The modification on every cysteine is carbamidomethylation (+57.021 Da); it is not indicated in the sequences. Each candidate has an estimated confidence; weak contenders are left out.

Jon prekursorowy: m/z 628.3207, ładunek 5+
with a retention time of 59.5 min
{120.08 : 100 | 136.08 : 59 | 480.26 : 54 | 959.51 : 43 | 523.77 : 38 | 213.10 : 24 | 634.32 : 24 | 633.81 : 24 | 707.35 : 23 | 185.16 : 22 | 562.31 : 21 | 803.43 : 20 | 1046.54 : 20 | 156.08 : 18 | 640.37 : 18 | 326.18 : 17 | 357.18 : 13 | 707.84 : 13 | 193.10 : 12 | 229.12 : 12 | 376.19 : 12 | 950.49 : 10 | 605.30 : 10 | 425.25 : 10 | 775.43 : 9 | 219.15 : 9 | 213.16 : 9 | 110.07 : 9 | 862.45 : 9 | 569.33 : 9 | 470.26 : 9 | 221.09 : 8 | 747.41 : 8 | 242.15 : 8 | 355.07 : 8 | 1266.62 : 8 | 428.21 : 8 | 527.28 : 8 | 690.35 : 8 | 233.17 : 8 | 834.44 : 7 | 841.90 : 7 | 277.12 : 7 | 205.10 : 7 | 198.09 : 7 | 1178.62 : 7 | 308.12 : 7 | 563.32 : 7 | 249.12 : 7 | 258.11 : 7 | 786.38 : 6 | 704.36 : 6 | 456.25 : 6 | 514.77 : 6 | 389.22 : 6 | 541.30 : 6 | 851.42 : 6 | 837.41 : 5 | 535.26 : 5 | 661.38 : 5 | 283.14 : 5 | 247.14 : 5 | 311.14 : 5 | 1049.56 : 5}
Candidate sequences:
* IVGAEVAYFVEFLQSAFGYSPSNVHVIGH	confident
Modified residues: none
Calculated monoisotopic mass: 3136.5658 Da
Error: +0.4 ppm
Intensity explained: 88%
Species: Homo sapiens
Observed mass: 3136.567 Da
Peak identities: H immonium (110.07), F immonium (120.08), Y immonium (136.08), y1 (156.08), a2 (185.16), internal GY-CO (193.10), internal FG (205.10), y2 (213.10), b2 (213.16), internal FV-CO (219.15), internal GY (221.09), internal EV (229.12), internal LQ (242.15), internal FV (247.14), internal EF-CO (249.12), internal GAE (258.11), internal EF (277.12), internal YF-CO (283.14), internal GYS (308.12), internal YF (311.14), y3 (326.18), internal VGAE (357.18), internal FVE (376.19), internal FLQ (389.22), y4 (425.25), b5 (470.26), y9++ (480.26), y10-H2O++ (514.77), y10++ (523.77), internal PSNVH (535.26), y5 (562.31), b6 (569.33), y11++ (605.30), y12++ (633.81), y12++ M+1 (634.32), b7 (640.37), y6 (661.38), y13++ (707.35), y7 (775.43), y15++ (786.38), b8 (803.43), y16-NH3++ (841.90), y8 (862.45), b9 (950.49), y9 (959.51), y10 (1046.54), b10 (1049.56), b11 (1178.62), y12 (1266.62)

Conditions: Organism of origin: Homo sapiens. Fragmentation method: HCD.